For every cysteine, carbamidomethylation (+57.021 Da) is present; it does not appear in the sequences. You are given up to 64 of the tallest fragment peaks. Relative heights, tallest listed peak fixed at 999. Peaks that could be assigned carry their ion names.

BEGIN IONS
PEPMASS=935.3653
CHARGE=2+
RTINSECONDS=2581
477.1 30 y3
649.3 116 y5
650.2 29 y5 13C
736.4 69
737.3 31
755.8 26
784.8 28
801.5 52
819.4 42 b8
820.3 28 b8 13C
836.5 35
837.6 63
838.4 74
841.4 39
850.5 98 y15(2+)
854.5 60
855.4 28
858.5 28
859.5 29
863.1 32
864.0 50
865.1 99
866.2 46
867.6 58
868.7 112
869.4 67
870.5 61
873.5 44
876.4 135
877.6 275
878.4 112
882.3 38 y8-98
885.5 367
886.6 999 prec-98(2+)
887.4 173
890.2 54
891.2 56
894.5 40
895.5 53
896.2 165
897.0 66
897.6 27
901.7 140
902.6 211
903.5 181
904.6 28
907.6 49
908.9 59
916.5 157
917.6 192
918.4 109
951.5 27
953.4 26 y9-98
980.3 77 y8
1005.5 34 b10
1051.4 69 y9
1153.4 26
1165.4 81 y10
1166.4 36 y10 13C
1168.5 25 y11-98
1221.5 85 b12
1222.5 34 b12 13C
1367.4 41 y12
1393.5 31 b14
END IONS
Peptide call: GLGQM(ox)TTNADTDGDS(ph)YK
Assignment confidence: 0.98
Modified residues: oxidation on M5 and phosphorylation on S15; Elemental formula: C71H113N20O35PS; Calculated mass: 1868.7136 Da; Explained intensity: 33%; Bonds covered: 8 of 16; Protein's organism: Mus musculus; Measured neutral mass: 1868.716 Da

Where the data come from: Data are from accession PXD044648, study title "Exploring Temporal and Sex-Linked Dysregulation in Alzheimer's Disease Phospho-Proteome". Organism of origin: Mus musculus. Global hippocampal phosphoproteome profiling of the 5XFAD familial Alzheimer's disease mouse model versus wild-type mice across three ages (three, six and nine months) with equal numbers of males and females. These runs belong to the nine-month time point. Recorded for this sample: material: hippocampus; time: 9 months of age; extract: TiO2-enriched phosphopeptides. The proteins had been digested by trypsin. The instrument was LTQ Orbitrap Elite, and the fragmentation method was CID. Fragment tolerance: 0.5 m/z.